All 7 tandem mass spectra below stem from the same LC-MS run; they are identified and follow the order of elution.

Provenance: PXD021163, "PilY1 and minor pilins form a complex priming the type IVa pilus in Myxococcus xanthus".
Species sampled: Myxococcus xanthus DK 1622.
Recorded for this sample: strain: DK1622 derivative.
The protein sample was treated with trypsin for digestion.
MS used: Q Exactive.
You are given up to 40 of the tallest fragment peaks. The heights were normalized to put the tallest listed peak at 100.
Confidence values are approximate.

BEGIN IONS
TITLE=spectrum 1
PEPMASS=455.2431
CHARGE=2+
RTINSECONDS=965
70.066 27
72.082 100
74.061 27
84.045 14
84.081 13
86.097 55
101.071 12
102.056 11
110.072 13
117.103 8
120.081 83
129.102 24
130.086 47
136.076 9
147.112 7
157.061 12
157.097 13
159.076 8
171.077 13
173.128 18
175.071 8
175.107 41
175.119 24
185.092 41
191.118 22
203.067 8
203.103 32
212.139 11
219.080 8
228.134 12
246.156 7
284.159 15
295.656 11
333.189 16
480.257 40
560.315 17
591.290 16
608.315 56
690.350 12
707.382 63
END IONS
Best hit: NLGHTLASP (highly likely, 90%)
Monoisotopic mass: 908.4716 Da | Precursor error: +0.1 ppm
Ion assignments:
ion	m/z
Imm-P	70.066
Imm-T	74.061
Imm-L/I	86.097
Imm-H	110.072
y2-H2O	185.092
y2	203.103
b2	228.134
b7-NH3	690.350
b7	707.382

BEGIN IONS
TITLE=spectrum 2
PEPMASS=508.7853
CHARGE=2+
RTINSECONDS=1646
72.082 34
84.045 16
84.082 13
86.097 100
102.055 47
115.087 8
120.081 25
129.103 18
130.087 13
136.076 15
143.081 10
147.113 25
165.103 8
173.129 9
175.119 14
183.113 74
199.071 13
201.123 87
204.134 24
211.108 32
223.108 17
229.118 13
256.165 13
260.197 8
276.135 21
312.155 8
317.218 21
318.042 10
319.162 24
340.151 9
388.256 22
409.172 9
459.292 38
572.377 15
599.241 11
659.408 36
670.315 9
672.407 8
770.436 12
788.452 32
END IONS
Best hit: EVESLAAGLK (almost certain, 99%)
Monoisotopic mass: 1015.5550 Da | Precursor error: +1.1 ppm
Ion assignments:
ion	m/z
Imm-V	72.082
Imm-E-H2O	84.045
Imm-K-NH3	84.082
Imm-L/I	86.097
a1	102.055
int. AA-CO	115.087
y1-H2O	129.103
y1-NH3	130.087
int. AA	143.081
y1	147.113
a2	201.123
b2-H2O	211.108
b2	229.118
int. LAA	256.165
y2	260.197
y3	317.218
b3-H2O	340.151
y4	388.256
y5	459.292
y6	572.377
y7	659.408
y8-H2O	770.436
y8	788.452

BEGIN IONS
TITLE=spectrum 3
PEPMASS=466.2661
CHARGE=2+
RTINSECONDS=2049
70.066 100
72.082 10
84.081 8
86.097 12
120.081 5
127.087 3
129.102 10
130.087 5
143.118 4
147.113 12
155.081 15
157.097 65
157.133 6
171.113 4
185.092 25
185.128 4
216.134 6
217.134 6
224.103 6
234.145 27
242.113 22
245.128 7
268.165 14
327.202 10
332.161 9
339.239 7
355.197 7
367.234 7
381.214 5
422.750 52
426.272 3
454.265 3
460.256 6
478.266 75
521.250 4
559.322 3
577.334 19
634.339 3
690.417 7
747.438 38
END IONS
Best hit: SPGLVPFSK (almost certain, 99%)
Monoisotopic mass: 930.5175 Da | Precursor error: +0.2 ppm
Ion assignments:
ion	m/z
Imm-P	70.066
Imm-V	72.082
Imm-K-NH3	84.081
Imm-L/I	86.097
Imm-F	120.081
int. PG-CO	127.087
y1-H2O	129.102
y1-NH3	130.087
int. GL-CO	143.118
y1	147.113
int. PG	155.081
a2	157.097
int. GL	171.113
b2	185.092
y2-H2O	216.134
int. PF-CO	217.134
b3-H2O	224.103
y2	234.145
b3	242.113
int. PF	245.128
int. PGL	268.165
a4	327.202
int. PFS	332.161
b4	355.197
int. PGLV	367.234
y3	381.214
y8++	422.750
a5	426.272
b5	454.265
y4-H2O	460.256
y4	478.266
y5-H2O	559.322
y5	577.334
y6	690.417
y7	747.438

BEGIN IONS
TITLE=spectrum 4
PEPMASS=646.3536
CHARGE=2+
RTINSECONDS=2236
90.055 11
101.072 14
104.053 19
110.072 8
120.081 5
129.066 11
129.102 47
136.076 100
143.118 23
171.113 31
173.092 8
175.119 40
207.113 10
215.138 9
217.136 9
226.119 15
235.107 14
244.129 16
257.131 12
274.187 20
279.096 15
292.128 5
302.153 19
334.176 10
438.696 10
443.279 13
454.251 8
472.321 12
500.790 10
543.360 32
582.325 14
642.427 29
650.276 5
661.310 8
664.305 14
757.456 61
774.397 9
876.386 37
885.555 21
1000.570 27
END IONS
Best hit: GAYDKDVAALLR (almost certain, 99%)
Monoisotopic mass: 1290.6932 Da | Precursor error: -0.4 ppm
Ion assignments:
ion	m/z
a2	101.072
b2	129.066
Imm-Y	136.076
int. VA-CO	143.118
int. VA	171.113
y1	175.119
int. AY-CO	207.113
int. AY	235.107
int. DK	244.129
int. YD	279.096
b3	292.128
y8++	443.279
y4	472.321
y9++	500.790
y5	543.360
y10++	582.325
y6	642.427
b6	650.276
y7	757.456
y8	885.555
y9	1000.570

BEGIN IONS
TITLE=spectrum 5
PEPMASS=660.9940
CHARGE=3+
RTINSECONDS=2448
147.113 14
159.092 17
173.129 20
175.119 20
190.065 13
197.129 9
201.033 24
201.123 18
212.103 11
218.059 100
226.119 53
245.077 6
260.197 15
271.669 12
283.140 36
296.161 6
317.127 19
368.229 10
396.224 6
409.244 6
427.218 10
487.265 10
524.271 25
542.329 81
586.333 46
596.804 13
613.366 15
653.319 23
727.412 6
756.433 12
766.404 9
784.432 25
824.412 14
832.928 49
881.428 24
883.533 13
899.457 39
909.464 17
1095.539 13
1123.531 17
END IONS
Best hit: GC[Carbamidomethyl]VPPTLDELDGNAPGQIK (almost certain, 99%)
Monoisotopic mass: 1979.9622 Da | Precursor error: -1.0 ppm
Ion assignments:
ion	m/z
y1	147.113
a2	190.065
int. VP	197.129
b2	218.059
int. APG	226.119
int. DE	245.077
y2	260.197
y5++	271.669
int. NAP	283.140
int. PPT	296.161
b3	317.127
int. PGQI	396.224
int. PPTL	409.244
int. PTLD	427.218
int. PPTLD	524.271
y5	542.329
y6	613.366
int. PPTLDE	653.319
y7	727.412
y8	784.432
y16-NH3++	824.412
y16++	832.928
y9	899.457

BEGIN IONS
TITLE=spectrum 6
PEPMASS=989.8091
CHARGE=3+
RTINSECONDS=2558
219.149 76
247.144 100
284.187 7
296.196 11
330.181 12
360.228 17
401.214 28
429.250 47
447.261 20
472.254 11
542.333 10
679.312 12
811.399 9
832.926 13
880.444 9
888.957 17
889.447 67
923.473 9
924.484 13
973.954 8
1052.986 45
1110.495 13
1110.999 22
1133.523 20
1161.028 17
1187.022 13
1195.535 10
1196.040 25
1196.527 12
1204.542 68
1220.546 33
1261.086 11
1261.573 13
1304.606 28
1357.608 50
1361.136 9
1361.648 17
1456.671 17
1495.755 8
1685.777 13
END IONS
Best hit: FVISISTDGTNFTQVHSGSSSGNTAAPER (almost certain, 99%)
Monoisotopic mass: 2966.4006 Da | Precursor error: +1.6 ppm
Ion assignments:
ion	m/z
a2	219.149
b2	247.144
b3	360.228
y3	401.214
b4-H2O	429.250
b4	447.261
y4	472.254
b5-H2O	542.333
y14++	679.312
y19++	973.954
y21++	1052.986
y22++	1110.495
y22++ isotope	1110.999
y12	1133.523
y23++	1161.028
y24-H2O++	1195.535
y24-NH3++	1196.040
y24++	1204.542
y13	1220.546
y25++	1261.086
y26++	1304.606
y14	1357.608
y27++	1361.136
y27++ isotope	1361.648
y15	1456.671
y17	1685.777

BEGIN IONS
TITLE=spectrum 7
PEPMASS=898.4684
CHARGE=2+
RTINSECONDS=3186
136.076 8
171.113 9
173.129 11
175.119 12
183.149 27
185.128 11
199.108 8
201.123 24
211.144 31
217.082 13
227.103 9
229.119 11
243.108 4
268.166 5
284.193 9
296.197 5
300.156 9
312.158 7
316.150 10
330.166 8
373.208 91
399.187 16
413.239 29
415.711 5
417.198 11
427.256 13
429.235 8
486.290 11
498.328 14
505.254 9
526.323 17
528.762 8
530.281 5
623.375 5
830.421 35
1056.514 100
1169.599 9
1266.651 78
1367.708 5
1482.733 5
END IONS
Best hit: LSLDTPLPEPVEQAMR (almost certain, 99%)
Monoisotopic mass: 1794.9186 Da | Precursor error: +2.0 ppm
Ion assignments:
ion	m/z
int. TP-CO	171.113
a2	173.129
y1	175.119
int. PL-CO	183.149
int. TP	199.108
b2	201.123
int. PL	211.144
int. DT	217.082
int. PE	227.103
int. LD	229.119
b3-H2O	296.197
int. LDT-H2O	312.158
int. SLD	316.150
int. LDT	330.166
int. SLDT	417.198
b4	429.235
y4	505.254
y9++	528.762
b5	530.281
y7	830.421
y9	1056.514
y10	1169.599
y11	1266.651
y12	1367.708
y13	1482.733